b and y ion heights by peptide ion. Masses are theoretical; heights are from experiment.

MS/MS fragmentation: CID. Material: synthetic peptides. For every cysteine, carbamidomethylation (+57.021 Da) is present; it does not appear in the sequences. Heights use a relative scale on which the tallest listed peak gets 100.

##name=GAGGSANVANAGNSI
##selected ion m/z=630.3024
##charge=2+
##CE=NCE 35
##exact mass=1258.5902
MZ,Relative,label
646.315,100.00,y7
614.289,80.69,b8
575.278,59.46,y6
685.326,45.36,b9
870.406,34.69,b11
461.235,34.18,y5
799.369,31.44,b10
1041.471,28.01,b13
745.384,24.71,y8
859.427,17.58,y9
515.221,14.63,b7
219.134,9.69,y2
401.178,8.45,b6
390.198,8.23,y4
927.428,7.88,b12
1128.503,7.26,b14
330.141,6.06,b5
930.464,5.51,y10
333.177,3.32,y3
1017.496,3.30,y11
243.109,2.16,b4
1074.517,1.69,y12
1131.539,0.59,y13
186.087,0.43,b3

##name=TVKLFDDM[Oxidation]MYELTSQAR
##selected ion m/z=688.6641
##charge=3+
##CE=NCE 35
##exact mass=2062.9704
MZ,Relative,label
562.294,100.00,y5
675.378,78.81,y6
461.247,75.34,y4
751.849,66.50,b12^2+
802.373,64.01,b13^2+
804.421,39.84,y7
967.484,35.40,y8
945.437,35.08,b16^2+
909.918,29.13,b15^2+
374.215,28.93,y3
549.254,27.10,b9^2+
246.156,23.80,y2
680.797,23.24,y11^2+
868.387,20.20,y14^2+
1097.501,18.57,b9
484.246,18.15,y8^2+
932.434,16.92,y15^2+
738.311,16.48,y12^2+
623.284,13.98,y10^2+
589.371,13.94,b5
549.766,13.21,y9^2+
442.302,11.66,b4
819.425,10.22,b7
704.398,9.93,b6
1098.525,9.77,y9
845.889,9.45,b14^2+
695.307,8.47,b11^2+
329.218,8.39,b3
1389.606,5.65,b11
402.714,5.30,y7^2+
1260.564,5.05,b10
338.193,4.16,y6^2+
483.734,3.45,b8^2+
966.460,3.17,b8
410.216,2.35,b7^2+
1502.691,1.99,b12
201.123,1.44,b2
1475.614,1.42,y12
231.127,1.36,y4^2+
1245.560,0.73,y10
295.189,0.36,b5^2+
1690.770,0.28,b14

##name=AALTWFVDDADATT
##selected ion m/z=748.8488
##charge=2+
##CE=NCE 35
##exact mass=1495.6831
MZ,Relative,label
789.429,100.00,b7
708.268,86.16,y7
690.361,81.28,b6
954.405,75.17,y9
543.293,59.59,b5
1276.584,47.80,b12
807.337,39.79,y8
1205.547,25.48,b11
1090.520,22.64,b10
904.456,22.18,b8
357.213,15.18,b4
1140.484,13.93,y10
593.241,11.17,y6
1019.483,10.91,b9
1241.532,10.69,y11
1377.632,8.15,b13
256.166,7.19,b3
407.177,6.03,y4
478.214,4.65,y5
221.113,4.33,y2
292.150,1.70,y3
1354.616,0.37,y12

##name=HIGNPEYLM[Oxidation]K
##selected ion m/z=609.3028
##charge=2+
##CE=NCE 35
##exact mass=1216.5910
MZ,Relative,label
967.455,100.00,y8
251.150,34.33,b2
796.391,26.81,y6
1080.539,16.43,y9
422.215,15.60,b4
1071.493,15.43,b9
924.457,14.14,b8
570.296,12.59,y4
648.310,11.63,b6
536.250,11.29,b9^2+
811.373,9.76,b7
910.434,8.04,y7
462.732,5.81,b8^2+
540.773,5.13,y9^2+
294.148,5.02,y2
407.232,5.01,y3
406.190,3.06,b7^2+
308.172,2.26,b3
350.173,1.64,y5^2+
260.137,1.52,b5^2+
519.267,1.49,b5
699.338,1.20,y5
455.721,0.61,y7^2+
324.659,0.60,b6^2+

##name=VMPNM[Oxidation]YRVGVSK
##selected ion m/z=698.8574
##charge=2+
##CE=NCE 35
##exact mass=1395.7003
MZ,Relative,label
583.803,100.00,y10^2+
1166.599,10.27,y10
649.323,7.87,y11^2+
645.404,2.89,y6
535.277,2.54,y9^2+
390.235,2.32,y4
1163.570,2.13,b10
489.303,2.09,y5
582.289,2.08,b10^2+
808.468,1.94,y7
1069.546,1.37,y9
1250.602,1.36,b11
908.412,1.31,b7
234.145,0.99,y2
955.503,0.93,y8
1007.480,0.80,b8
589.247,0.75,b5
231.116,0.65,b2
333.213,0.61,y3
442.212,0.57,b4
504.244,0.56,b8^2+
532.754,0.54,b9^2+
1064.502,0.52,b9
328.169,0.39,b3
752.311,0.38,b6
478.255,0.30,y8^2+
323.206,0.20,y6^2+
1297.639,0.06,y11

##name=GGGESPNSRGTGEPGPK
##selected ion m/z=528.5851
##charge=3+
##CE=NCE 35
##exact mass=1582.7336
MZ,Relative,label
642.321,100.00,y13^2+
598.805,63.72,y12^2+
599.242,63.72,b7
735.353,14.36,y15^2+
706.842,10.08,y14^2+
301.114,8.17,b4
301.187,8.17,y3
388.146,6.89,b5
584.304,6.13,y6
398.240,4.79,y4
500.726,3.37,b11^2+
421.691,2.50,b9^2+
593.758,2.30,b13^2+
493.257,1.95,y10^2+
742.373,1.93,y8
449.741,1.84,y9^2+
450.202,1.84,b10^2+
550.278,1.69,y11^2+
172.072,1.35,b3
685.352,1.23,y7
343.179,0.79,y7^2+
244.166,0.76,y2
686.274,0.71,b8
719.321,0.28,b16^2+
670.795,0.25,b15^2+
371.690,0.10,y8^2+
899.397,0.08,b10
842.375,0.07,b9
763.863,0.04,y16^2+
1186.508,0.02,b13
985.506,0.01,y10
527.282,0.01,y5
1000.444,0.01,b11

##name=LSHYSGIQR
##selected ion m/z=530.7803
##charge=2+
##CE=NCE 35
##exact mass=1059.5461
MZ,Relative,label
430.722,100.00,y7^2+
474.238,26.44,y8^2+
723.378,25.66,y6
560.315,20.70,y5
473.283,14.87,y4
501.246,11.09,b4
338.182,7.75,b3
588.278,6.87,b5
175.119,6.63,y1
860.437,5.49,y7
886.442,4.72,b8
416.262,4.22,y3
303.178,3.23,y2
645.299,3.22,b6
758.383,2.97,b7
201.123,2.51,b2
362.193,1.88,y6^2+
251.126,1.05,b4^2+
947.469,0.73,y8
237.145,0.36,y4^2+
323.153,0.30,b6^2+

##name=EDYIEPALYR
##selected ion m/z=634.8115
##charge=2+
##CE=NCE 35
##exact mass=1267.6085
MZ,Relative,label
619.356,100.00,y5
748.399,55.96,y6
861.483,14.94,y7
650.267,12.05,b5
338.182,10.30,y2
521.224,10.28,b4
408.140,10.16,b3
1024.546,5.03,y8
512.777,4.97,y8^2+
931.441,3.66,b8
522.303,3.07,y4
451.266,2.84,y3
245.077,2.20,b2
1094.504,1.06,b9
431.245,0.86,y7^2+
818.357,0.74,b7
310.182,0.46,y5^2+
570.290,0.22,y9^2+
747.320,0.20,b6
1139.573,0.07,y9

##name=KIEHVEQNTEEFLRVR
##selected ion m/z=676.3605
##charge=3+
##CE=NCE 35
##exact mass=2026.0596
MZ,Relative,label
893.448,100.00,y14^2+
828.926,79.00,y13^2+
949.990,51.95,y15^2+
760.397,49.00,y12^2+
710.863,41.82,y11^2+
646.341,9.27,y10^2+
926.981,7.56,b15^2+
607.356,7.03,b5
508.288,4.58,b4
582.312,4.17,y9^2+
877.447,4.16,b14^2+
819.484,4.05,y6
410.245,3.88,y6^2+
345.724,3.80,y5^2+
371.229,3.13,b3
690.441,2.91,y5
736.399,2.87,b6
604.799,2.74,b10^2+
525.291,2.28,y8^2+
864.457,1.76,b7
543.373,1.73,y4
742.854,1.72,b12^2+
669.320,1.71,b11^2+
948.526,1.66,y7
274.187,1.62,y2
1208.591,1.37,b10
242.186,1.36,b2
799.396,1.27,b13^2+
430.288,1.16,y3
978.500,1.15,b8
1337.633,0.78,b11
1079.548,0.74,b9
474.767,0.73,y7^2+
304.182,0.38,b5^2+
1049.574,0.27,y8
1420.718,0.27,y11
272.190,0.24,y4^2+
1163.617,0.21,y9
1291.675,0.20,y10
1484.702,0.12,b12

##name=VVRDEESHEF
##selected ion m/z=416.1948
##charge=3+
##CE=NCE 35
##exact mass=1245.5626
MZ,Relative,label
524.720,100.00,y8^2+
574.254,66.65,y9^2+
541.249,32.20,b9^2+
519.220,18.30,y4
364.682,12.31,b6^2+
648.262,11.29,y5
199.144,10.82,b2
476.728,10.31,b8^2+
166.086,10.02,y1
389.156,8.64,y6^2+
355.245,5.36,b3
470.272,5.02,b4
300.161,4.95,b5^2+
235.640,4.79,b4^2+
599.315,4.09,b5
260.114,3.56,y4^2+
295.129,3.20,y2
432.188,3.05,y3
408.198,2.72,b7^2+
728.357,1.22,b6
815.389,0.63,b7
777.305,0.25,y6
892.332,0.21,y7
324.635,0.17,y5^2+
952.448,0.17,b8
178.126,0.16,b3^2+

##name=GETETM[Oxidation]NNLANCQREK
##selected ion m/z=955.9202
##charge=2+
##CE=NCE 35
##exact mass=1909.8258
MZ,Relative,label
862.888,100.00,y14^2+
905.426,81.25,y7
834.389,72.90,y6
747.843,54.69,y12^2+
720.346,33.37,y5
1246.596,32.15,y10
1018.510,29.61,y8
1132.553,23.36,y9
812.364,18.81,y13^2+
882.867,16.33,b15^2+
697.319,13.61,y11^2+
432.257,13.43,y3
818.346,9.74,b14^2+
893.331,9.65,b8
665.245,9.39,b6
560.315,9.09,y4
1006.415,8.59,b9
1393.631,6.54,y11
927.409,6.30,y15^2+
779.288,6.13,b7
1635.685,6.09,b14
1494.679,5.60,y12
623.802,5.53,y10^2+
1191.495,5.03,b11
1764.728,4.29,b15
1077.452,4.17,b10
518.209,3.46,b5
1479.584,2.93,b13
1351.525,2.38,b12
566.780,2.02,y9^2+
509.759,1.34,y8^2+
417.162,1.18,b4
1623.721,0.76,y13
276.155,0.73,y2
288.119,0.31,b3

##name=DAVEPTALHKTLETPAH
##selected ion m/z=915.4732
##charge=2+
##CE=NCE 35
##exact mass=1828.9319
MZ,Relative,label
708.386,100.00,y13^2+
857.960,64.94,y16^2+
896.484,38.13,y8
1033.542,37.28,y9
1405.732,32.81,b13
1506.780,31.08,b14
1415.764,30.03,y13
324.167,23.23,y3
768.389,22.66,y7
837.938,19.69,b16^2+
1146.627,17.85,y10
425.214,17.74,y4
934.463,16.54,b9
772.907,16.11,y14^2+
1062.558,16.03,b10
822.441,14.51,y15^2+
1674.870,14.14,b16
802.420,13.10,b15^2+
797.404,12.00,b8
1276.690,10.52,b12
667.341,8.67,y6
415.182,6.64,b4
1217.664,6.54,y11
753.894,6.10,b14^2+
1163.605,5.84,b11
684.320,5.33,b7
573.817,5.09,y10^2+
554.257,4.99,y5
703.370,4.83,b13^2+
609.336,4.82,y11^2+
613.283,3.33,b6
1318.711,2.85,y12
286.140,2.73,b3
512.235,2.69,b5
1544.807,2.22,y14
659.859,2.00,y12^2+
582.306,1.36,b11^2+
517.275,0.77,y9^2+
448.745,0.66,y8^2+
531.783,0.60,b10^2+

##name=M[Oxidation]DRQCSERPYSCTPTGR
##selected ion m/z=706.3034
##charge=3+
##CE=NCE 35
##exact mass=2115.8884
MZ,Relative,label
670.280,100.00,b10^2+
1038.467,84.86,y9
597.788,62.91,y10^2+
540.221,54.40,b8^2+
844.335,38.25,b13^2+
778.351,29.40,y7
849.870,29.35,y14^2+
971.896,28.76,b16^2+
662.309,26.30,y11^2+
923.335,23.91,b7
785.840,21.87,y13^2+
430.241,16.07,y4
531.289,15.76,y5
943.385,15.01,b15^2+
519.737,14.83,y9^2+
794.292,10.39,b6
941.415,9.92,y8
793.811,8.50,b12^2+
547.229,6.94,b4
985.434,6.17,y16^2+
927.920,4.74,y15^2+
419.171,3.56,b3
892.861,3.45,b14^2+
263.070,2.95,b2
471.211,2.80,y8^2+
1323.611,1.63,y11
462.171,1.28,b7^2+
1194.568,1.21,y10
397.650,0.90,b6^2+
232.140,0.90,y2
1339.552,0.84,b10
266.148,0.80,y5^2+
274.118,0.56,b4^2+
333.188,0.52,y3
389.679,0.48,y7^2+

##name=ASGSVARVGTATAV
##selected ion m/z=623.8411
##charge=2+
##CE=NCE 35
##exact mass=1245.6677
MZ,Relative,label
565.302,100.00,b13^2+
845.484,75.63,y9
529.783,47.49,b12^2+
957.511,39.60,b11
728.405,28.54,b8
402.198,20.42,b5
1058.559,16.88,b12
785.426,15.34,b9
886.474,13.88,b10
774.447,13.84,y8
519.277,11.43,y6
544.807,11.18,y12^2+
290.171,8.25,y3
462.256,8.20,y5
516.296,5.88,y11^2+
629.337,5.64,b7
473.235,5.61,b6
479.259,5.60,b11^2+
944.552,4.80,y10
361.208,4.22,y4
588.323,4.13,y13^2+
303.130,3.41,b4
189.123,2.96,y2
1129.596,2.29,b13
443.741,1.78,b10^2+
1088.606,1.70,y12
1031.584,1.35,y11
315.172,0.69,b7^2+
393.217,0.65,b9^2+
618.346,0.49,y7
216.098,0.45,b3
423.246,0.24,y9^2+